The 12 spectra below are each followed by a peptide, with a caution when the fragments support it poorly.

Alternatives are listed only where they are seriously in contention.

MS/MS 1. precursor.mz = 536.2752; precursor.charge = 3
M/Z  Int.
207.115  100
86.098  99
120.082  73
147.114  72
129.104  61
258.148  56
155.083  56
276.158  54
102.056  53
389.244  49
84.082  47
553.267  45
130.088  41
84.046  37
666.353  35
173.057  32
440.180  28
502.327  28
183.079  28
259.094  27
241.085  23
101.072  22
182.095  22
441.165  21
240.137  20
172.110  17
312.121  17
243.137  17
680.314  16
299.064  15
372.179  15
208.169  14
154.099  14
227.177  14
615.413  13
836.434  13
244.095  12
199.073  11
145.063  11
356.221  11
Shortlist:
1) [Acetyl]-SETIIT[Phospho]PQILLEK, probability 85%
2) [Acetyl]-SET[Phospho]IITPQILLEK, probability 10%
Intensity explained: 54%
Ions assigned (top candidate): y1 +K at 147.114 | y2 +E at 276.158 | y3 +L at 389.244 | y4 +L at 502.327 | y5 +I at 615.413 | b2 +[Acetyl]-SE at 259.094 | y1-H2O at 129.104 | y1-NH3 at 130.088 | y2-H2O at 258.148 | b2-H2O at 241.085 | a1 at 102.056 | int(II) at 227.177 | int(LE) at 243.137 | int(LLE) at 356.221 | immonium E-H2O at 84.046 | immonium K-NH3 at 84.082 | immonium L/I at 86.098 | immonium Q at 101.072

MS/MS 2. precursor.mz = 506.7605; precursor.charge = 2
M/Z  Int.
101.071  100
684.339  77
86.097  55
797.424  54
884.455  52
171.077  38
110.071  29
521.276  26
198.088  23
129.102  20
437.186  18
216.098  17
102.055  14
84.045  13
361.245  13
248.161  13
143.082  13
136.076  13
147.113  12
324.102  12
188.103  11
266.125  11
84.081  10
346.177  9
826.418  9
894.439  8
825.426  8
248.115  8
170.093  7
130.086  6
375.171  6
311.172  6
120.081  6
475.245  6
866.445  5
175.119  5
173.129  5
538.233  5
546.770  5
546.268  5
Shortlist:
1) NTLRS[Phospho]ITK, probability 85%
2) NTLRSIT[Phospho]K, probability 10%
Intensity explained: 45%
Ions assigned (top candidate): y1 +K at 147.113 | y2 +T at 248.161 | y3 +I at 361.245 | y5 +RS[Phospho] at 684.339 | y6 +L at 797.424 | b2 +NT at 216.098 | y1-H2O at 129.102 | y1-NH3 at 130.086 | b2-H2O at 198.088 | b3-H2O at 311.172 | a2 at 188.103 | int(LRS[Phospho]) at 437.186 | int(TLRS[Phospho]) at 538.233 | immonium K-NH3 at 84.081 | immonium L/I at 86.097

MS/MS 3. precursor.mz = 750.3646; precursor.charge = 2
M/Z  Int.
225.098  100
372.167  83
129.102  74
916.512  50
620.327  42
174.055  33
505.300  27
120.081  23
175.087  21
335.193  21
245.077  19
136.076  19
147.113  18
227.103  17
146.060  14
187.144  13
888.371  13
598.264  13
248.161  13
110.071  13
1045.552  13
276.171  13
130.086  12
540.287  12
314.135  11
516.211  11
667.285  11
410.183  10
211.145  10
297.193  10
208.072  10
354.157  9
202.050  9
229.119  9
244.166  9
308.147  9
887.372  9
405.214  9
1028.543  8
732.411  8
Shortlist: no reliable match

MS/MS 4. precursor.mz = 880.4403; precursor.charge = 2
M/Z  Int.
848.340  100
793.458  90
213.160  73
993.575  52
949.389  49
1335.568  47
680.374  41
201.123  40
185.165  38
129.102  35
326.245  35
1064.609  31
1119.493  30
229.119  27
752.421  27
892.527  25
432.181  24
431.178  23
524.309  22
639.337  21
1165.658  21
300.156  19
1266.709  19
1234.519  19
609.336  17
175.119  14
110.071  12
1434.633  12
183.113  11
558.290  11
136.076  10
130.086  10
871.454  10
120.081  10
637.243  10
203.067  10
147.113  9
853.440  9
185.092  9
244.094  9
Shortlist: not identified

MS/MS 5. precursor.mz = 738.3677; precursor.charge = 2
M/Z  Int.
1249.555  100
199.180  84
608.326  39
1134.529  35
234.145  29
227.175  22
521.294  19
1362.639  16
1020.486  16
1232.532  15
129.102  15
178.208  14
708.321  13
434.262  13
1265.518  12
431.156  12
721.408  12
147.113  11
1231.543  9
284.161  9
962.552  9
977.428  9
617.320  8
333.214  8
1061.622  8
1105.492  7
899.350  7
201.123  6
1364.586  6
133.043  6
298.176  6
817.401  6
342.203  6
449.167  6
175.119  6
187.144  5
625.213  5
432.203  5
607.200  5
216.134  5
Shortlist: unknown

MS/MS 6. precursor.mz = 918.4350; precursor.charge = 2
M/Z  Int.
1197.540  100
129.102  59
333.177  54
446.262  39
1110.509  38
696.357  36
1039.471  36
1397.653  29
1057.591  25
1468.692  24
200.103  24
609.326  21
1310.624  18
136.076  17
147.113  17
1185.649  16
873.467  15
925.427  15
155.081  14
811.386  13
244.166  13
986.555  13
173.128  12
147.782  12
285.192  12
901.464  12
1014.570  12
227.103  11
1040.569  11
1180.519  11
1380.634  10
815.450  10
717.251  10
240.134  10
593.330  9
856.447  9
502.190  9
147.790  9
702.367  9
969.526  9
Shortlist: not identified

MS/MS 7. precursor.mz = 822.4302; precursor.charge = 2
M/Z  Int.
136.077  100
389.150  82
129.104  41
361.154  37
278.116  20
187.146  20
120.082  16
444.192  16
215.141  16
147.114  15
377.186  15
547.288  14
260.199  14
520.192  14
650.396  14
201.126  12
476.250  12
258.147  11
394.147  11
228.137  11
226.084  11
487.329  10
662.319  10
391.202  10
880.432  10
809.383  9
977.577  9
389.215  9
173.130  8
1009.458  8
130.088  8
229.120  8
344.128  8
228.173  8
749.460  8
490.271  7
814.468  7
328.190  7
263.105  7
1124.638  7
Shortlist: no peptide assigned

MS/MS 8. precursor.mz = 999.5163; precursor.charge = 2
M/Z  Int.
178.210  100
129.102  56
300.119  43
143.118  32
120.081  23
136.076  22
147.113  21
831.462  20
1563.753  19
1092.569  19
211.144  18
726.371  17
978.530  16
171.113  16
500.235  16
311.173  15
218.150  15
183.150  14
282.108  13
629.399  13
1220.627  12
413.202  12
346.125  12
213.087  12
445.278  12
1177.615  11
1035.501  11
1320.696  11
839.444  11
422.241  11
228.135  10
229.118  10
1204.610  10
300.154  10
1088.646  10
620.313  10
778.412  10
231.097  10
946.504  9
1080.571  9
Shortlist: unassigned

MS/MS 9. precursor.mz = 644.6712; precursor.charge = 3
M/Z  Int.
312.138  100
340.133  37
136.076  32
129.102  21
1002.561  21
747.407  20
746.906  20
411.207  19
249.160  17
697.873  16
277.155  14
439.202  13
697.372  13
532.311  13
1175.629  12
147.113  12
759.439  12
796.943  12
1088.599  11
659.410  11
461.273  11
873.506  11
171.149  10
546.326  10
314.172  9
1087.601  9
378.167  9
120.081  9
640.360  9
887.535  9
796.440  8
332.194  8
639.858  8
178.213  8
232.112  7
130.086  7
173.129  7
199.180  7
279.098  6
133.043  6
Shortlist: not identified

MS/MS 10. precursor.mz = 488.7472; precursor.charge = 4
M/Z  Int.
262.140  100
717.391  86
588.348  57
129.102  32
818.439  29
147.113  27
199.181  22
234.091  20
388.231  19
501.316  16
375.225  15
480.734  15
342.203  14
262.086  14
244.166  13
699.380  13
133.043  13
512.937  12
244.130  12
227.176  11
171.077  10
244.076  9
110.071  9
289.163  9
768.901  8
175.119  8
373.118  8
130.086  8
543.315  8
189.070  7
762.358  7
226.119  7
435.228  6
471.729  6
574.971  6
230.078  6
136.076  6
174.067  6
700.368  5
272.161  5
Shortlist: unidentified

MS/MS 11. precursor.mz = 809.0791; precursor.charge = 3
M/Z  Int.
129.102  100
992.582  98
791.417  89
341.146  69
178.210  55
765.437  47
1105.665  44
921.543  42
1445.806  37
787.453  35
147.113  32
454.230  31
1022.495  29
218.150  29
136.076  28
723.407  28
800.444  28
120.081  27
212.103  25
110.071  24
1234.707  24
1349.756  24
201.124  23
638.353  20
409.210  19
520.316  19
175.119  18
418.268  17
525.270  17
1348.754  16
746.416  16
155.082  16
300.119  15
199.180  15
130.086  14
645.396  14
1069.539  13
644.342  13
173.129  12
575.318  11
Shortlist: unassigned

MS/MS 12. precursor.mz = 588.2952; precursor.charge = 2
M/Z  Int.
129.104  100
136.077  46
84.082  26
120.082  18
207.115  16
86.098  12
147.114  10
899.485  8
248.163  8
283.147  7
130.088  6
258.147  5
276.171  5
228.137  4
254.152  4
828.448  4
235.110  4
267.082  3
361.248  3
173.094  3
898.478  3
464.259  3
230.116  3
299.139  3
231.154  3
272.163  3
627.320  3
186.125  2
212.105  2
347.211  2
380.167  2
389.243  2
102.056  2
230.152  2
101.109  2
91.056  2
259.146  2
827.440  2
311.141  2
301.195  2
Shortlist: unassigned

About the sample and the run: This sample is of Borreliella burgdorferi origin. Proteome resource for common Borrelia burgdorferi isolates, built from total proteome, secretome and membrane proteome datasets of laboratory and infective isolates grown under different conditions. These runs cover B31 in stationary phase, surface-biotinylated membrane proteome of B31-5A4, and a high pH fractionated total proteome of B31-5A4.